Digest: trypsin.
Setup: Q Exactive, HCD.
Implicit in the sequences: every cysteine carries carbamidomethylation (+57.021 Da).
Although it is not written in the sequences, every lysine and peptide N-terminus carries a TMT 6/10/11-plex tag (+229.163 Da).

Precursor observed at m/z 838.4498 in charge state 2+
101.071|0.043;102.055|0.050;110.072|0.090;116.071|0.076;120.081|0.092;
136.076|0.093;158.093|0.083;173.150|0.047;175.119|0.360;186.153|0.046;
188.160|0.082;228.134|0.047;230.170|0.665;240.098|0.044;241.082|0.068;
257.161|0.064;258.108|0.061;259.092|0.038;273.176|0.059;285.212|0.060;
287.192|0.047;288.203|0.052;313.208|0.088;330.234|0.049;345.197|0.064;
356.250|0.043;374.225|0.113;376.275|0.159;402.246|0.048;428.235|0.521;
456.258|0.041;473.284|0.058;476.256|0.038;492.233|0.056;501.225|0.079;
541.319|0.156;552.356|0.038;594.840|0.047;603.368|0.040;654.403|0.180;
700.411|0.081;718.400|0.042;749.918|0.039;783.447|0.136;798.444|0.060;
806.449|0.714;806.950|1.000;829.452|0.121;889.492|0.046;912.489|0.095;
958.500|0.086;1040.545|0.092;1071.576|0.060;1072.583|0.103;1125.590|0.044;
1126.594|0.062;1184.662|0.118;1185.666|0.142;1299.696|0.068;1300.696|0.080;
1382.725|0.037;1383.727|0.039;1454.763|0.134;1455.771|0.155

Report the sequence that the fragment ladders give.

With m/z 838.4498 and charge 2+, the precursor has a neutral mass of 1674.885 Da.

y series, C-terminal end first, starting from the mass of water plus a proton (19.018):
y1 175.119: +156.101 = R
y? 402.246: +227.127 = possibly A + R, or L/I + N, or Q + V
y? 473.284: +71.038 = A
y? 700.411: +227.127 = possibly A + R, or L/I + N, or Q + V
y? 829.452: +129.041 = E
y? 958.500: +129.048 = E
y? 1071.576: +113.076 = L/I
y? 1184.662: +113.086 = L/I
y? 1299.696: +115.034 = D
Taking the last y ion from MH+ leaves 376.20 = M(+15.99) with the terminal +229.16

b ladder, read from the N-terminal end, beginning with a proton (1.007):
b2 492.233: +491.226 = possibly D + M(+15.99), or M + M, after taking off the terminal +229.16
b4 718.400: +226.167 = a mass that would fit L/I + L/I

The steps fix M(ox)DLLEE<227.127>A<227.127>R, where a mass stands for residues that they leave open. Any L could be I.

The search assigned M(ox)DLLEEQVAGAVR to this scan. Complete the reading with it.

The gap of 227.127 is QV, calculated 227.127.
The gap of 227.127 is GAV, calculated 227.127.
Whole peptide: calculated 1674.881 Da, measured 1674.885.

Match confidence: almost certain
Peaks accounted for: parent-CH4SO 2+ M+1 = 806.95, parent-CH4SO 2+ = 806.45, intact tag = 230.17, b2-CH4SO = 428.24, y1 = 175.12, b4-CH4SO = 654.40, b3-CH4SO = 541.32, y11 M+1 = 1185.67, b5-CH4SO = 783.45, y8 = 829.45, y11 = 1184.66, b6-CH4SO = 912.49, b7-CH4SO = 1040.55, y9 = 958.50, y1-NH3 = 158.09, y7 = 700.41, y12 M+1 = 1300.70, y12 = 1299.70, y2-NH3 = 257.16, y10 = 1071.58, y5 = 473.28, b2 = 492.23, immonium E = 102.06, y4 = 402.25, immonium Q = 101.07, b4 = 718.40, y5-NH3 = 456.26